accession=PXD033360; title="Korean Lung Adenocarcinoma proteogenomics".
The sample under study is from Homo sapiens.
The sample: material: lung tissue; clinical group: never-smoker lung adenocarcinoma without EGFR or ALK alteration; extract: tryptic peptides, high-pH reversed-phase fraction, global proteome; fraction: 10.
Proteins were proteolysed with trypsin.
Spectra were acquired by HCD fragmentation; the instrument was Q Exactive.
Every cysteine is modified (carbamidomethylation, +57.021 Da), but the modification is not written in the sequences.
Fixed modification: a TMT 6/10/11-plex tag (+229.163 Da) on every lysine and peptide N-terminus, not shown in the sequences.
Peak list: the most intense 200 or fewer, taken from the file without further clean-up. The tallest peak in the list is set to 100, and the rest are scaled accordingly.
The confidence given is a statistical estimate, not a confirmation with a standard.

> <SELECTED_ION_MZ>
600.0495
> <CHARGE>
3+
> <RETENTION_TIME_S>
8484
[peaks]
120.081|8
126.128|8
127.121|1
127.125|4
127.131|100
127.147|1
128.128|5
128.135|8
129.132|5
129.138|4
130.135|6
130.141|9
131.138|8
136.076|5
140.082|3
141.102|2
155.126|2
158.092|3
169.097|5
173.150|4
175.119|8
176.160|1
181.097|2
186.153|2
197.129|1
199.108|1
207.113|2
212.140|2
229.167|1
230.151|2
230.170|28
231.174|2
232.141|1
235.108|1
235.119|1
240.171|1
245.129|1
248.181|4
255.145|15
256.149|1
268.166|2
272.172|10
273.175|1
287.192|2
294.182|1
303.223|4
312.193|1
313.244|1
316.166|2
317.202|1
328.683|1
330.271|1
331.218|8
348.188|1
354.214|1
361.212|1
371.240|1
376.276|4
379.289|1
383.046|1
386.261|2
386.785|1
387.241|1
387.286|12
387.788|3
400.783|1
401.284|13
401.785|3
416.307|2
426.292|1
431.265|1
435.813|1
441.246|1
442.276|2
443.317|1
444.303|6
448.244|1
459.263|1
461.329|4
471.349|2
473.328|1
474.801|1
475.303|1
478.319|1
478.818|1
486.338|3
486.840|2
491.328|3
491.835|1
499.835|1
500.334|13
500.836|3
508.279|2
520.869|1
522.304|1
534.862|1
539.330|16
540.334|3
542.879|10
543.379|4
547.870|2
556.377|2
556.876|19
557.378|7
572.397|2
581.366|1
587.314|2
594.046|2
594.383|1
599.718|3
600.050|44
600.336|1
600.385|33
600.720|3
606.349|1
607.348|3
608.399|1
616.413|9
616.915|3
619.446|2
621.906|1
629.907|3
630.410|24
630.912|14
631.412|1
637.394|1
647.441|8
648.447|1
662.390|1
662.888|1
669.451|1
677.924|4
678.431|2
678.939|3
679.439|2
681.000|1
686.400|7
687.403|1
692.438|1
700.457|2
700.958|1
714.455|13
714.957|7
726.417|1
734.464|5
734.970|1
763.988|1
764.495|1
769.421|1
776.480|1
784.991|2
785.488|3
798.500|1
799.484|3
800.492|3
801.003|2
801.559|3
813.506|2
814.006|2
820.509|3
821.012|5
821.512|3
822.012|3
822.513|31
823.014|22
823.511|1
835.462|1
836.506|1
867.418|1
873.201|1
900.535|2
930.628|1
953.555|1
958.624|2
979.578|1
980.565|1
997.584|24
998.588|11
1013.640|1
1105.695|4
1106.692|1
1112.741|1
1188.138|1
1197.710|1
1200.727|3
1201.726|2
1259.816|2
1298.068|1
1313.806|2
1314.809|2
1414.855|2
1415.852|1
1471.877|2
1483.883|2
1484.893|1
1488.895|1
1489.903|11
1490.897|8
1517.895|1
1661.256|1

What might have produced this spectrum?
TLKPTLFPAVPR (high)

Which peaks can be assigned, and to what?
120.08  imm. F
126.13  reporter
127.12  reporter
127.13  reporter
127.13  reporter
128.13  reporter
128.14  reporter
129.13  reporter
129.14  reporter
130.14  reporter
130.14  reporter
131.14  reporter
141.10  internal PA-CO
158.09  y1-NH3
169.10  internal PA
175.12  y1
181.10  internal PT-H2O
197.13  internal VP
199.11  internal PT
230.17  tag ion
231.17  tag ion iso1
245.13  internal FP
255.15  y2-NH3
256.15  y2-NH3 iso1
268.17  internal PAV
272.17  y2
273.18  y2 iso1
294.18  internal PTL-H2O
303.22  a1
312.19  internal PTL
316.17  internal FPA
331.22  b1
354.21  y3-NH3
371.24  y3
401.28  b3++
401.79  b3++ iso1
416.31  a2
426.29  b2-H2O
442.28  y4
444.30  b2
459.26  internal PTLF
471.35  internal LK
491.33  b5-H2O++
500.33  b5++
500.84  b5++ iso1
522.30  y5-NH3
539.33  y5
540.33  y5 iso1
547.87  b6-H2O++
556.88  b6++
557.38  b6++ iso1
594.05  precursor-H2O+++
594.38  precursor-H2O+++ iso1
600.05  precursor+++
600.39  precursor+++ iso1
600.72  precursor+++ iso2
630.41  b7++
630.91  b7++ iso1
631.41  b7++ iso2
669.45  internal LKPT
677.92  y10++
678.43  y10++ iso1
678.94  b8++
679.44  b8++ iso1
686.40  y6
687.40  y6 iso1
714.46  b9++
714.96  b9++ iso1
734.46  y11++
734.97  y11++ iso1
763.99  b10++
764.50  b10++ iso1
799.48  y7
800.49  y7 iso1
801.56  b3
900.54  y8
979.58  y9-H2O
980.57  y9-NH3
997.58  y9
998.59  y9 iso1
1112.74  b6
1259.82  b7

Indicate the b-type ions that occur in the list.
b1, b2, b3, b5, b6, b7, b8, b9 and b10.

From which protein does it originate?
Long-chain-fatty-acid--CoA ligase 5 (ACSL5, Q9ULC5), residues 342 to 353.

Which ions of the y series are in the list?
y1, y2, y3, y4, y5, y6, y7, y8, y9, y10 and y11.

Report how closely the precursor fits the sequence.
Computed m/z 600.0500, giving -0.9 ppm error.